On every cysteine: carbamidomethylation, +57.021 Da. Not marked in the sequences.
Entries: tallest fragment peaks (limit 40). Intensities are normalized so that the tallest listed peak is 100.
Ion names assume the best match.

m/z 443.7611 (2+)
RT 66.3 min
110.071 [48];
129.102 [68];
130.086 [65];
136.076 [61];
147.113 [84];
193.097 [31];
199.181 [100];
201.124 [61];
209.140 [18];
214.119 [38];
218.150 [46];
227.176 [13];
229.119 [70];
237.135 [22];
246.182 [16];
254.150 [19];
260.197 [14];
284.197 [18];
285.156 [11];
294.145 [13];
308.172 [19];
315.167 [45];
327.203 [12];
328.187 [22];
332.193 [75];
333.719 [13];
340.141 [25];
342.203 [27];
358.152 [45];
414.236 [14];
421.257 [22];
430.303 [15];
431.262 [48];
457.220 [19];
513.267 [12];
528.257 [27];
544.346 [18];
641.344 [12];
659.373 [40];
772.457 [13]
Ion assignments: 147.113 -> y_1 +K; 246.182 -> y_2 +V; 430.303 -> y_4 +AL; 333.719 -> y_6^2+ +HV; 358.152 -> b_3 +GYH; 457.220 -> b_4 +V; 528.257 -> b_5 +A; 641.344 -> b_6 +L; 129.102 -> y_1-H2O; 130.086 -> y_1-NH3; 340.141 -> b_3-H2O; 193.097 -> a_2; 284.197 -> internal VAL; 308.172 -> internal HVA; 421.257 -> internal HVAL; 110.071 -> H immonium; 136.076 -> Y immonium
Assignment: GYHVALVK, probability 99%
Molecular formula: C42H67N11O10
Theoretical neutral mass: 885.5072 Da
Error: +0.5 ppm
Share of listed intensity explained: 44%
Bond coverage: 6 of 7
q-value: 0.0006
Source protein: peptidylprolyl isomerase (HMPREF0397_0661, D5RBS6)
Species: Fusobacterium nucleatum

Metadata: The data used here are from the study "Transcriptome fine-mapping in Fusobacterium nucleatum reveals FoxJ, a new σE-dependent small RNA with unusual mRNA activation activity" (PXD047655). Organism(s): Fusobacterium nucleatum subsp. nucleatum ATCC 23726. Sample conditions: strain: ATCC 23726; material: cells; genome: NZ_CP028109.1. The sample was digested using trypsin. These are HCD spectra acquired on Orbitrap Fusion.